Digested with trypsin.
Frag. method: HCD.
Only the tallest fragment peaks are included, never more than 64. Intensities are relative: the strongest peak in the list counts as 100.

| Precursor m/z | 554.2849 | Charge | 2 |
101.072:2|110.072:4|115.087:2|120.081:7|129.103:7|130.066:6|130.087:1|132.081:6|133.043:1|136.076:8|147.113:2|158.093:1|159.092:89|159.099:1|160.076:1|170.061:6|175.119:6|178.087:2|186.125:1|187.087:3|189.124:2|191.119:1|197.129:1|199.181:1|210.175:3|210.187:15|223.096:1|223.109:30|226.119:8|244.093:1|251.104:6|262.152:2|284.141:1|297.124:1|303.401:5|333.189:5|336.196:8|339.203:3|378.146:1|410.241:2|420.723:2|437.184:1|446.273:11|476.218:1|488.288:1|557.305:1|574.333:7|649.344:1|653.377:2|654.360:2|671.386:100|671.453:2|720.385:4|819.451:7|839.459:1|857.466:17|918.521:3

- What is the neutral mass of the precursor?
  1106.555 Da, calculated as (m/z − 1.00728) × 2.

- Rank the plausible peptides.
  SYWPQIASR, 99%

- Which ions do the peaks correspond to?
  671.386: y6
159.092: imm W
223.109: a2
857.466: y7
446.273: y4
136.076: imm Y
226.119: int. PQ
336.196: y6 2+
574.333: y5
251.104: b2
175.119: y1
333.189: y3
339.203: int. PQI
654.360: y6-NH3
420.723: y7-NH3 2+
101.072: imm Q
410.241: int. PQIA
262.152: y2
653.377: y6-H2O
158.093: y1-NH3
437.184: b3
557.305: y5-NH3
284.141: int. WP
839.459: y7-H2O

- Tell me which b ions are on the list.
  b2 and b3.